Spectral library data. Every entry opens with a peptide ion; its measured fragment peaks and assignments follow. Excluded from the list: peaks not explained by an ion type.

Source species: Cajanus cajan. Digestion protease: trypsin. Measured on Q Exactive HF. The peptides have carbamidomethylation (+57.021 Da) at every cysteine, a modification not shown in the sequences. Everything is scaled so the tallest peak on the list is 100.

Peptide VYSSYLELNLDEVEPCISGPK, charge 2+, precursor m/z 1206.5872
136.076 16 imm Y
235.144 10 a2
243.134 4 internal-LE
251.102 4 internal-YS
258.090 4 internal-PC
263.139 4 b2
277.154 3 internal-YL
301.187 10 y3
320.124 10 internal-YSS-18
338.134 3 internal-YSS
350.172 2 b3
364.186 2 internal-SYL
388.218 17 y4
451.217 3 internal-SSYL
501.303 7 y5
758.386 100 y7
869.420 15 y8-18
887.429 27 y8
986.498 17 y9
1115.537 14 y10
1212.549 3 y11-18
1230.568 30 y11
1343.650 18 y12
1440.662 4 y13-17
1457.694 26 y13
1570.776 15 y14
1699.814 8 y15
1812.894 8 y16
Confidence: 99%

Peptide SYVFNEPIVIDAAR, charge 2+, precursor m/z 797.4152
136.076 14 imm Y
175.119 16 y1
223.108 45 a2
251.103 46 b2
317.193 19 y3
340.187 27 internal-EPI
350.171 6 b3
432.220 13 y4
545.305 6 y5
644.375 13 y6
854.509 100 y8
965.545 5 y9-18
983.552 16 y9
1097.600 29 y10
1244.659 41 y11
Confidence: 95%
Alternatives: SYVFNEPLVIDAAR: 5%

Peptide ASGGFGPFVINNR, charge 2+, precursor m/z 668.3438
155.082 13 internal-GP
159.077 5 b2
175.119 24 y1
198.087 4 b3-18
216.098 5 b3
217.134 14 internal-PF-28
228.134 5 internal-IN
245.129 23 internal-PF
273.119 6 b4
302.149 6 internal-FGP
403.204 19 y3
459.199 5 b6-18
516.291 41 y4
615.359 32 y5
762.424 18 y6
859.478 81 y7
899.474 7 y8-17
916.500 100 y8
1063.565 16 y9
1177.609 14 y11
Confidence: 99%

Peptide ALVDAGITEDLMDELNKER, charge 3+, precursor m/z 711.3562
157.134 100 a2
175.119 22 y1
185.129 61 b2
187.071 9 internal-DA
187.108 6 internal-VD-28
215.103 10 internal-VD
215.139 8 internal-IT
244.093 38 internal-DAG
286.138 5 internal-VDA
304.163 9 y2
343.160 8 internal-VDAG
346.125 8 internal-TED
357.176 9 internal-ELN
399.221 5 b4
432.258 5 y3
459.207 6 internal-ITED
546.302 9 y4
574.292 6 y9^2+
631.803 6 y10^2+
659.384 8 y5
746.850 44 y12^2+
788.427 50 y6
831.902 8 y14^2+
867.418 6 y15^2+
903.454 56 y7
924.934 15 y16^2+
1034.490 57 y8
1147.579 43 y9
1262.602 43 y10
1391.653 37 y11
1475.668 6 y12-17
1492.693 90 y12
Confidence: 99%